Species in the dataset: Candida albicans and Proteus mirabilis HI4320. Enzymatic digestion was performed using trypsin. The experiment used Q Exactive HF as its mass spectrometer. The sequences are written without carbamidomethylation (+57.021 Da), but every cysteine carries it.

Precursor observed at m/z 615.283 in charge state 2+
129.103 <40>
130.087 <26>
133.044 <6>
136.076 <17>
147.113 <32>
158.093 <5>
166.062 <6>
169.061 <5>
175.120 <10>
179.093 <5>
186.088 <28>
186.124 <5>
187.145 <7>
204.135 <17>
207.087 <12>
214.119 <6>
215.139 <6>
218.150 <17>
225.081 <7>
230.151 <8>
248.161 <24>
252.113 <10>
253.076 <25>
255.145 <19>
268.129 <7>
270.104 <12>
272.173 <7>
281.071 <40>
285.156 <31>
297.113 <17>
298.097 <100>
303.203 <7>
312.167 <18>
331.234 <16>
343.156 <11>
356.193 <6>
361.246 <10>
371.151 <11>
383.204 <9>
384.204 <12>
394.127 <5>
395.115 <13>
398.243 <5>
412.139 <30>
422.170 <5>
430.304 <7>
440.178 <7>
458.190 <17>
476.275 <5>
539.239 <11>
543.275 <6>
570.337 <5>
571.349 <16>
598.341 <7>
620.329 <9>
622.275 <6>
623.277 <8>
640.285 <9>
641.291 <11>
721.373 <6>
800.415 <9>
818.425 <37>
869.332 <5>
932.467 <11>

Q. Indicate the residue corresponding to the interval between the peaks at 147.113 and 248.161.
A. The spacing of 101.048 matches threonine (T), whose residue mass is 101.048.

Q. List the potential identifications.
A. CHNPTGSDLTK, probability 0.99

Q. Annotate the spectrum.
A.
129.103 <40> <y1-H2O>
130.087 <26> <y1-NH3>
133.044 <6> <a1>
136.076 <17> <?>
147.113 <32> <y1>
158.093 <5> <?>
166.062 <6> <?>
169.061 <5> <?>
175.120 <10> <?>
179.093 <5> <?>
186.088 <28> <?>
186.124 <5> <?>
187.145 <7> <internal LT-CO>
204.135 <17> <?>
207.087 <12> <?>
214.119 <6> <?>
215.139 <6> <internal LT>
218.150 <17> <?>
225.081 <7> <?>
230.151 <8> <y2-H2O>
248.161 <24> <y2>
252.113 <10> <?>
253.076 <25> <?>
255.145 <19> <?>
268.129 <7> <?>
270.104 <12> <a2>
272.173 <7> <?>
281.071 <40> <?>
285.156 <31> <?>
297.113 <17> <b5-NH3++>
298.097 <100> <b2>
303.203 <7> <?>
312.167 <18> <?>
331.234 <16> <?>
343.156 <11> <?>
356.193 <6> <?>
361.246 <10> <y3>
371.151 <11> <?>
383.204 <9> <?>
384.204 <12> <?>
394.127 <5> <b3-H2O>
395.115 <13> <b3-NH3>
398.243 <5> <?>
412.139 <30> <b3>
422.170 <5> <?>
430.304 <7> <?>
440.178 <7> <?>
458.190 <17> <internal PTGSD>
476.275 <5> <y4>
539.239 <11> <?>
543.275 <6> <?>
570.337 <5> <?>
571.349 <16> <?>
598.341 <7> <?>
620.329 <9> <y6>
622.275 <6> <?>
623.277 <8> <?>
640.285 <9> <?>
641.291 <11> <?>
721.373 <6> <y7>
800.415 <9> <y8-H2O>
818.425 <37> <y8>
869.332 <5> <?>
932.467 <11> <y9>

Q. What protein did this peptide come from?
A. Aminotransferase (tyrB, B4EYI8, Proteus mirabilis), residues 182 to 192.